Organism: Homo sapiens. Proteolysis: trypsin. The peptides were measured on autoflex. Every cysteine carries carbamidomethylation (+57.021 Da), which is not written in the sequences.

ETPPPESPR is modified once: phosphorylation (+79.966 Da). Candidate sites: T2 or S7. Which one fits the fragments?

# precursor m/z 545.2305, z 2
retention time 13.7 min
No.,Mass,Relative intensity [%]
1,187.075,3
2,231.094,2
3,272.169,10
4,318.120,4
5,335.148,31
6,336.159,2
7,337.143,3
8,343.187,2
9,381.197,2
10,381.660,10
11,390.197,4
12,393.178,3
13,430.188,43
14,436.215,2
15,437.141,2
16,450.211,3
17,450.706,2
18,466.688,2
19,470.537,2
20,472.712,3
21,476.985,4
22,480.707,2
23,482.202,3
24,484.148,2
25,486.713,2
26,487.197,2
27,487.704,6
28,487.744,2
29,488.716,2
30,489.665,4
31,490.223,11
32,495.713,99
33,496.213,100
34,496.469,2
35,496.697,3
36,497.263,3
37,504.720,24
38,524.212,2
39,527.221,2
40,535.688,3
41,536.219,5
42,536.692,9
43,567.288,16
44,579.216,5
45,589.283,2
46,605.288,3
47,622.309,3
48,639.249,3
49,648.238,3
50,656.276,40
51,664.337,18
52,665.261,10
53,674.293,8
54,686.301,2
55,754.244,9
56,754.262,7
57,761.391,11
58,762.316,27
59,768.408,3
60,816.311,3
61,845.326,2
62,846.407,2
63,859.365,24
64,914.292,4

It is S7, and not T2, that fits y7++ at 430.188, y6 at 762.316 and y7 at 859.365. It sits on S7: ETPPPES(+79.97)PR.

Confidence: 99%
Identified fragments: 430.188 = y7++; 762.316 = y6; 859.365 = y7; 664.337 = y6-H3PO4; 567.288 = y5-H3PO4; 761.391 = y7-H3PO4; 381.660 = y6++; 272.169 = y2; 665.261 = y5; 536.219 = p-H2O++; 648.238 = y5-NH3; 381.197 = y7-H3PO4++; 480.707 = y8++; 231.094 = b2